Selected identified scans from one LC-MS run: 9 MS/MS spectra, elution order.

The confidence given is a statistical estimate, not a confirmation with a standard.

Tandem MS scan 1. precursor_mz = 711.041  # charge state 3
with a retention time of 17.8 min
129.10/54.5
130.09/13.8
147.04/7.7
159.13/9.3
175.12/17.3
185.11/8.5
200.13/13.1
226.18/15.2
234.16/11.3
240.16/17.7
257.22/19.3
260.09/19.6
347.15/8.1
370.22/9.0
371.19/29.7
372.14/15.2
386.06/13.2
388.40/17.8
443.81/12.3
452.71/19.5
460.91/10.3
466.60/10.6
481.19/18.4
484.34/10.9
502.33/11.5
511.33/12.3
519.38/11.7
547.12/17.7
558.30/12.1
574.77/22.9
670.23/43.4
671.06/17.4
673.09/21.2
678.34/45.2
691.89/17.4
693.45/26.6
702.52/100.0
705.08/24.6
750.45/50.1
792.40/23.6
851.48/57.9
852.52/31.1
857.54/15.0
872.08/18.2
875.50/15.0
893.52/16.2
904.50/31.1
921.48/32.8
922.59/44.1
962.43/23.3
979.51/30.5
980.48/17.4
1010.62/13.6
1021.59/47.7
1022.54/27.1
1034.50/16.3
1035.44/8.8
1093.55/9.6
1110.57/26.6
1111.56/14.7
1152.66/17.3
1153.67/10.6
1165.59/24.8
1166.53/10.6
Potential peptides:
* KPPPATGTATVMQTGSSATLSK (99%)
Molecular formula: C90H155N25O32S
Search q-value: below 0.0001
Explained peaks: 129.10 [y1-H2O]; 147.04 [y1]; 226.18 [b2]; 234.16 [y2]; 347.15 [y3 or y7 2+]; 502.33 [y5-NH3 or b11-H2O 2+]; 511.33 [b11 2+]; 519.38 [y5]; 693.45 [y7]; 705.08 [precursor-H2O 3+]; 750.45 [y8 or b8]; 851.48 [y9]; 852.52 [y9 isotope]; 904.50 [b10-H2O]; 922.59 [b10]; 979.51 [y10]; 980.48 [y10 isotope]; 1021.59 [b11]; 1022.54 [b11 isotope]; 1093.55 [y11-NH3]; 1110.57 [y11]; 1111.56 [y11 isotope]; 1152.66 [b12]; 1153.67 [b12 isotope]

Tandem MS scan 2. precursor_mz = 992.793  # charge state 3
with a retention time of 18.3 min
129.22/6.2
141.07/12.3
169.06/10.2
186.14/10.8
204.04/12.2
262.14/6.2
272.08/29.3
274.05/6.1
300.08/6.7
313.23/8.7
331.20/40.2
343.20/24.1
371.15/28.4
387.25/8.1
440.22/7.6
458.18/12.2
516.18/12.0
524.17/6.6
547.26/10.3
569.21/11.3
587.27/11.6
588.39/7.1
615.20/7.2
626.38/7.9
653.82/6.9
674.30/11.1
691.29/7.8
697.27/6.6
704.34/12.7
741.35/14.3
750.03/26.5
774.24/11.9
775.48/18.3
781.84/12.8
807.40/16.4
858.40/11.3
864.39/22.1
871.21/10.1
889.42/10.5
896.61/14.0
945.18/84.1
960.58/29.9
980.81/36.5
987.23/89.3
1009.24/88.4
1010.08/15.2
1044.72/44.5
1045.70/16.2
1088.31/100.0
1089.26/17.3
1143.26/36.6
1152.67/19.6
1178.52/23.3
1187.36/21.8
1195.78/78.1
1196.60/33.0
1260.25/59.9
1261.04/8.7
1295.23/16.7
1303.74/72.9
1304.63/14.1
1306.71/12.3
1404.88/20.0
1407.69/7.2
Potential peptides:
* APCVSESQSAGAGPANAATQGKEGPYSEPSK (98%)
Molecular formula: C123H194N36O48S
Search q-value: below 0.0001
Explained peaks: 129.22 [y1-H2O]; 141.07 [a2]; 169.06 [b2]; 186.14 [b4 2+]; 272.08 [b3]; 274.05 [y5 2+]; 313.23 [y3-H2O]; 331.20 [y3]; 343.20 [a4]; 371.15 [b4]; 440.22 [b5-H2O]; 458.18 [b5]; 547.26 [y5]; 569.21 [b6-H2O]; 587.27 [b6]; 653.82 [y12 2+]; 674.30 [b7]; 704.34 [y13 2+]; 750.03 [b17 2+]; 775.48 [y15 2+]; 807.40 [y7]; 864.39 [y8]; 889.42 [b9]; 945.18 [y19 2+]; 980.81 [y20 2+]; 1009.24 [y21 2+]; 1044.72 [y22 2+]; 1088.31 [y23 2+ or b12]; 1143.26 [y24-H2O 2+]; 1178.52 [y11]; 1195.78 [y25 2+]; 1260.25 [y26 2+]; 1303.74 [y27 2+]; 1306.71 [y12]; 1404.88 [y29 2+]; 1407.69 [y13]

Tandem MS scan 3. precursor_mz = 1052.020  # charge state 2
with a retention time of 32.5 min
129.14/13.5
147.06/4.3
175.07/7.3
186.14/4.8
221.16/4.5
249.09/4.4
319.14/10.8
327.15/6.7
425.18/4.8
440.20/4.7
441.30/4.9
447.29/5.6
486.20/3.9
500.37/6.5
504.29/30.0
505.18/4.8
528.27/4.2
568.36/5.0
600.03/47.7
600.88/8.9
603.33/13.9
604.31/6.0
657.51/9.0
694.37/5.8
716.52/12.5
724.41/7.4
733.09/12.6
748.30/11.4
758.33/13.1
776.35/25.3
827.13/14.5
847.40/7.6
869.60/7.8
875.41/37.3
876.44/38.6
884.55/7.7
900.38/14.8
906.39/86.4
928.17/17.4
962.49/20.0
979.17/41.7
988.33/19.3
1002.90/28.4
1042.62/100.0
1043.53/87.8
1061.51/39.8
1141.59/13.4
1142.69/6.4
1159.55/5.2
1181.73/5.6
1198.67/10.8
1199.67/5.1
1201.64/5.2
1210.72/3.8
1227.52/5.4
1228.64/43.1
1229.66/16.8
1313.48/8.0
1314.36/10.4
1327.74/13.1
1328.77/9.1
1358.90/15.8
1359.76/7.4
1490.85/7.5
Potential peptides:
* TFSDSTHVSVPNDIVGKGDK (99%)
Molecular formula: C90H143N25O33
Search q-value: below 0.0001
Explained peaks: 129.14 [y1-H2O]; 147.06 [y1]; 221.16 [a2]; 249.09 [b2]; 319.14 [y3]; 447.29 [y4]; 486.20 [y5-H2O]; 504.29 [y5]; 505.18 [y5 isotope]; 603.33 [y6]; 604.31 [y6 isotope]; 694.37 [b13 2+]; 716.52 [y7]; 733.09 [y14 2+]; 748.30 [a7]; 758.33 [b7-H2O]; 776.35 [b7]; 827.13 [y16 2+]; 847.40 [a8]; 875.41 [b8]; 928.17 [y18 2+]; 962.49 [b9]; 979.17 [b19 2+]; 1042.62 [y10]; 1061.51 [b10]; 1141.59 [y11]; 1142.69 [y11 isotope]; 1210.72 [y12-H2O]; 1228.64 [y12]; 1229.66 [y12 isotope]; 1327.74 [y13]; 1328.77 [y13 isotope]

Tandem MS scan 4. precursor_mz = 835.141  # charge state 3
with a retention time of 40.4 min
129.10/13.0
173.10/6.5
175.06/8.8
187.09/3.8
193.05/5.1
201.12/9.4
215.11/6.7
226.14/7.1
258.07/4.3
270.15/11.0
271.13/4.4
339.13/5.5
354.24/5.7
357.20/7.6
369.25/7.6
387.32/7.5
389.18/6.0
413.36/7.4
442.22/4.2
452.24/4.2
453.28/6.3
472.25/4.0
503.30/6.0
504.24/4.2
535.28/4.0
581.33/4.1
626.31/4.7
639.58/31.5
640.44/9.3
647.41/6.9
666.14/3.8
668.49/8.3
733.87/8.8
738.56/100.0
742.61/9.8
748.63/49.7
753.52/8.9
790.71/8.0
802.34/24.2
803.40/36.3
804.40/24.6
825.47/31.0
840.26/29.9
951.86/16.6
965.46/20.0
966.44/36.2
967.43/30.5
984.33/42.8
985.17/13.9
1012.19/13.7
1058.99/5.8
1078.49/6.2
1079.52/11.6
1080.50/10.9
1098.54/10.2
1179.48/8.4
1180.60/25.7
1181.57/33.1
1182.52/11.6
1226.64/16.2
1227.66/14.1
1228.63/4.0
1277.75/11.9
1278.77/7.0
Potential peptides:
* TLYRLPEPQKPQVKPPEDIVR (90%)
Molecular formula: C114H187N31O32
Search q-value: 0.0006
Explained peaks: 175.06 [y1]; 187.09 [a2]; 215.11 [b2]; 369.25 [y3-H2O]; 387.32 [y3]; 413.36 [y7 2+]; 639.58 [y11 2+]; 647.41 [b5]; 825.47 [y7]; 840.26 [b14 2+]; 1058.99 [b18 2+]; 1098.54 [b9]; 1180.60 [y10]; 1226.64 [b10]; 1227.66 [b10 isotope]; 1277.75 [y11]; 1278.77 [y11 isotope]

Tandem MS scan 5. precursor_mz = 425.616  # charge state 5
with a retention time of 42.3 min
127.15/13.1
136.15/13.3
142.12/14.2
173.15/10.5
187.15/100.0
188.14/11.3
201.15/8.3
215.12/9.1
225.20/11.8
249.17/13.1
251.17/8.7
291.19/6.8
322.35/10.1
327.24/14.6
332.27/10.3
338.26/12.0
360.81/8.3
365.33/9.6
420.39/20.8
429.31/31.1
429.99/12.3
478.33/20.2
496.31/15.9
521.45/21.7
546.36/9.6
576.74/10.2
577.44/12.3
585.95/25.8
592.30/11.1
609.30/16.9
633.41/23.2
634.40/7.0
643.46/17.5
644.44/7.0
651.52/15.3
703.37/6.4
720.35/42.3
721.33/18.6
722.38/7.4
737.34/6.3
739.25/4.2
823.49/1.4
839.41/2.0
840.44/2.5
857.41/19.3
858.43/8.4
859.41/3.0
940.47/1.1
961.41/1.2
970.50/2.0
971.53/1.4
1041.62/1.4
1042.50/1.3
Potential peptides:
* DVSLHSALMEAIHSSGGREK (99%)
Molecular formula: C88H146N28O31S
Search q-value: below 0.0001
Explained peaks: 187.15 [a2]; 215.12 [b2]; 360.81 [y7 2+]; 429.31 [y8 2+]; 521.45 [y10 2+]; 546.36 [y5]; 585.95 [y11 2+]; 633.41 [y6]; 651.52 [y12 2+]; 720.35 [y7]; 721.33 [y7 isotope]; 737.34 [b14-H2O 2+]; 823.49 [b8]; 839.41 [y8-H2O]; 840.44 [y8-NH3]; 857.41 [y8]; 858.43 [y8 isotope]; 970.50 [y9]; 971.53 [y9 isotope]; 1041.62 [y10]

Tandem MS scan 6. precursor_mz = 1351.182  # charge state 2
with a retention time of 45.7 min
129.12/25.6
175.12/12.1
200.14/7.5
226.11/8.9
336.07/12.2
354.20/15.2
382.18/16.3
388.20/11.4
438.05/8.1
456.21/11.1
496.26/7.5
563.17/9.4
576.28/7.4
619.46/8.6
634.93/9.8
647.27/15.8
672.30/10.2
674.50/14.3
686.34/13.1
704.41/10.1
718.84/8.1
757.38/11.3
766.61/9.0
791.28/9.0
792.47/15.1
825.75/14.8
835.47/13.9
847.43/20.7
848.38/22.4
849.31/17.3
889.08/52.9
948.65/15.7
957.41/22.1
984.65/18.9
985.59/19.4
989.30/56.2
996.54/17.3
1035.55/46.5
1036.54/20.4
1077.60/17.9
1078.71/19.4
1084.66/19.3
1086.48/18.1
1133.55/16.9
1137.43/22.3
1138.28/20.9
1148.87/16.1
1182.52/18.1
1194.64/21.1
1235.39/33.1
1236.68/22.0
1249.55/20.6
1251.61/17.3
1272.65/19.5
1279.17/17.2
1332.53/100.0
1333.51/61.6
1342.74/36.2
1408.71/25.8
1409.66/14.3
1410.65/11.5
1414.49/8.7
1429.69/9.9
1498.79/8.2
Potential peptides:
* RSSTSQTVSTPAPEPVIDSTEAIEAK (90%)
Molecular formula: C113H189N31O45
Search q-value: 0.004
Explained peaks: 129.12 [a1 or y1-H2O]; 200.14 [y2-H2O]; 226.11 [b2-H2O]; 619.46 [a6]; 647.27 [b6]; 847.43 [b8]; 848.38 [y8]; 1035.55 [b10]; 1036.54 [b10 isotope]; 1272.65 [y12]; 1429.69 [b14]; 1498.79 [y14]

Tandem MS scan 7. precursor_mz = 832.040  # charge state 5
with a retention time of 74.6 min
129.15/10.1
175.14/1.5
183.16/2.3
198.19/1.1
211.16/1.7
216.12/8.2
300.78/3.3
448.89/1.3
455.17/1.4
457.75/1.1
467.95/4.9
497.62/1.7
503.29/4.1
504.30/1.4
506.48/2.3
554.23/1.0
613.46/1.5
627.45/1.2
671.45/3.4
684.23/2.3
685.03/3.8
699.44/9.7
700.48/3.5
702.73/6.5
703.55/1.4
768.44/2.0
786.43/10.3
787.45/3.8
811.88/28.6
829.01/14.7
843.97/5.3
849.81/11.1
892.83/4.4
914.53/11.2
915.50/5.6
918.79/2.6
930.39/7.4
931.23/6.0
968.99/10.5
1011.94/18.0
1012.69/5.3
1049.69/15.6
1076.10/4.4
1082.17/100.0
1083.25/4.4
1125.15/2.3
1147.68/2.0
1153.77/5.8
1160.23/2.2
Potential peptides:
* SRGTTPVSKPLEDIEARPDMQLESDLKLDRLETFLR (90%)
Molecular formula: C179H299N51O60S
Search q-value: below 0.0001
Explained peaks: 175.14 [y1]; 216.12 [a2]; 300.78 [b6 2+]; 467.95 [y7 2+]; 503.29 [b5]; 504.30 [b5 isotope]; 506.48 [b10 2+]; 671.45 [a7]; 685.03 [b13 2+]; 699.44 [b7]; 700.48 [b7 isotope]; 786.43 [b8]; 787.45 [b8 isotope]; 849.81 [y21 3+]; 892.83 [y22 3+]; 914.53 [b9]; 915.50 [b9 isotope]; 930.39 [y23 3+]; 968.99 [y24 3+]; 1011.94 [y25 3+]; 1049.69 [y8]; 1160.23 [y19 2+]

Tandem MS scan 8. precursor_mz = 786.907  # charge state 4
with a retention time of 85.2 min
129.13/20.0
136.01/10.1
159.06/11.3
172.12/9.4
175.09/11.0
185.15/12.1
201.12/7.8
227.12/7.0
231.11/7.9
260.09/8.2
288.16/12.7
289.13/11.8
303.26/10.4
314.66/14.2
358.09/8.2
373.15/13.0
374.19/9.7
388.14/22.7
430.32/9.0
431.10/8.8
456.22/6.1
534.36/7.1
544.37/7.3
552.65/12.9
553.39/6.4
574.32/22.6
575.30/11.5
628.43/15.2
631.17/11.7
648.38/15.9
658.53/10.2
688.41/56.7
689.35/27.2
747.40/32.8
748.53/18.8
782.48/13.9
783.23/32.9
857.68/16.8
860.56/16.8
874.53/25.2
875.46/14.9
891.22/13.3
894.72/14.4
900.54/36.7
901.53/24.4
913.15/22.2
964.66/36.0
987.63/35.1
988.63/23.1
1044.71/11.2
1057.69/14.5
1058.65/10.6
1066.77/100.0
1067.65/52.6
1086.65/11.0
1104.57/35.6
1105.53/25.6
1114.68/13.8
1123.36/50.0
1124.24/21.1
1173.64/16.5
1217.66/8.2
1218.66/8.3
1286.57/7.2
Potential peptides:
* RYTLNVLEDLGEGQKANDDIIVNWVNR (99%)
Molecular formula: C137H218N40O45
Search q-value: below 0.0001
Explained peaks: 129.13 [a1]; 136.01 [immonium Y]; 159.06 [immonium W]; 175.09 [y1]; 303.26 [b2-NH3]; 388.14 [y3]; 534.36 [b4]; 574.32 [y4]; 575.30 [y4 isotope]; 648.38 [b5]; 688.41 [y5]; 689.35 [y5 isotope]; 747.40 [b6]; 748.53 [b6 isotope]; 782.48 [precursor-H2O 4+]; 860.56 [b7]; 894.72 [b16 2+]; 900.54 [y7]; 901.53 [y7 isotope]; 964.66 [y17 2+]; 1057.69 [b19-H2O 2+]; 1066.77 [b19 2+]; 1086.65 [b9-H2O]; 1104.57 [b9]; 1105.53 [b9 isotope]; 1123.36 [b20 2+]; 1217.66 [b10]; 1286.57 [b23 2+]

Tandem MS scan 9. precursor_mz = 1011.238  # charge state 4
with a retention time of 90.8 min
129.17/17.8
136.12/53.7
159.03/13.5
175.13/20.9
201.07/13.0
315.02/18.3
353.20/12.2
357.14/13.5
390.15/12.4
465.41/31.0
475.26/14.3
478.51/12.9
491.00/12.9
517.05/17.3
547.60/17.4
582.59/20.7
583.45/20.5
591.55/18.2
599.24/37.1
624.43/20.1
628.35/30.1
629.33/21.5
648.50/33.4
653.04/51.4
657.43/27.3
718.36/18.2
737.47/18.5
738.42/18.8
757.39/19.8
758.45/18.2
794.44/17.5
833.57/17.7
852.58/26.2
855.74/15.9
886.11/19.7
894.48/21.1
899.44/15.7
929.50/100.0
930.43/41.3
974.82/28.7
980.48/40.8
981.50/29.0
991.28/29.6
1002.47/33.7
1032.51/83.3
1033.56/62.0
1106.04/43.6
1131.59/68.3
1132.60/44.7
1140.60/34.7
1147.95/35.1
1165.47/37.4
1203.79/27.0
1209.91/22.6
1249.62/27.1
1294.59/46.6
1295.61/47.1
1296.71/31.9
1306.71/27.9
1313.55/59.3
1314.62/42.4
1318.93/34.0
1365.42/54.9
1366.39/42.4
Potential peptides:
* GHEQFPMQGSTLPPVNLTDDQIATGLYVCPNNENTLK (90%)
Molecular formula: C175H273N47O59S2
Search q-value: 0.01
Explained peaks: 129.17 [y1-H2O]; 136.12 [immonium Y]; 465.41 [y8 2+]; 475.26 [y4]; 478.51 [b8 2+]; 599.24 [b5]; 657.43 [b12 2+]; 718.36 [y6]; 929.50 [y8]; 930.43 [y8 isotope]; 1032.51 [y9]; 1033.56 [y9 isotope]; 1131.59 [y10]; 1132.60 [y10 isotope]; 1203.79 [b22 2+]; 1294.59 [y11]; 1295.61 [b12-H2O]; 1296.71 [b12-H2O isotope]; 1313.55 [b12]; 1314.62 [b12 isotope]; 1365.42 [y25 2+]

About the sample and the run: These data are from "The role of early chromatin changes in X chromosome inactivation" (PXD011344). The biological material was derived from Mus musculus. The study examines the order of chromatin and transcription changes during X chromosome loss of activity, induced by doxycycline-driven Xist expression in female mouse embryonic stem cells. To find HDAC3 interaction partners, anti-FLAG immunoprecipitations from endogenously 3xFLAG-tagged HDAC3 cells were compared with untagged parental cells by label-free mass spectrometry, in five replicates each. Sample conditions: strain: TX1072 female embryonic stem cell line or derived clone; material: embryonic stem cell nuclear extract; extract: anti-FLAG immunoprecipitation, on-bead digest. Digest: trypsin. Acquisition details: instrument Orbitrap Fusion, fragmentation HCD. MS2 resolution: low (0.5 m/z tolerance).